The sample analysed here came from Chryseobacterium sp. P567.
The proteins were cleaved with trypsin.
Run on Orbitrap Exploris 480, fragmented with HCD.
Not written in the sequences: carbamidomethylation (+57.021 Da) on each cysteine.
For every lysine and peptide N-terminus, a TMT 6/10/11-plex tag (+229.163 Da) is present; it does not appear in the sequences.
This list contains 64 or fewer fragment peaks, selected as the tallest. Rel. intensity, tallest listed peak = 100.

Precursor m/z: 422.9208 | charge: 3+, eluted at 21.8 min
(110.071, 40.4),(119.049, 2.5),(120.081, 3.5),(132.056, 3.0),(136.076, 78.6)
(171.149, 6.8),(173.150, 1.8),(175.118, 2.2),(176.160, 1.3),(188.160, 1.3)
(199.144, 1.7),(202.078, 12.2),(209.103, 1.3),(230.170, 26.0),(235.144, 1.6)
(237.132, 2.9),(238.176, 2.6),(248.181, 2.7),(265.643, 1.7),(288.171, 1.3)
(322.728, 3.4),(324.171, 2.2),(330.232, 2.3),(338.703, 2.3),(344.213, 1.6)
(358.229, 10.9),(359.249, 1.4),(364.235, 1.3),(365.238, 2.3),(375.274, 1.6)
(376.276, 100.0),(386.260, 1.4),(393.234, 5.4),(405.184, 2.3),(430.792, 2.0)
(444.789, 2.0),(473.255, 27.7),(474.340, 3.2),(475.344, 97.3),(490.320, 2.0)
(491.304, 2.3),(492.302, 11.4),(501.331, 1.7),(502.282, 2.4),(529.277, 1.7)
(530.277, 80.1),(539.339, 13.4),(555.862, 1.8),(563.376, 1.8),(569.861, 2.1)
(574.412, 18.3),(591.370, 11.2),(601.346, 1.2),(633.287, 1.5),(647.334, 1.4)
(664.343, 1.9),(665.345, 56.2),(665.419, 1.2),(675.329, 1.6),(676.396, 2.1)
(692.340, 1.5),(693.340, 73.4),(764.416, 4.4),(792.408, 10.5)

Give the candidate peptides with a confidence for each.
QDGYVVK, probability 99%

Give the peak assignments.
376.276 y1; 475.344 y2; 238.176 y2++; 574.412 y3; 358.229 b1; 473.255 b2; 530.277 b3; 693.340 b4; 792.408 b5; 359.249 y1-NH3; 675.329 b4-H2O; 330.232 a1; 502.282 a3; 665.345 a4; 764.416 a5; 171.149 int VV-CO; 199.144 int VV; 136.076 Y immonium; 230.170 intact tag

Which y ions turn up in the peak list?
y1, y2 and y3.

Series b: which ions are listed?
b1, b2, b3, b4 and b5.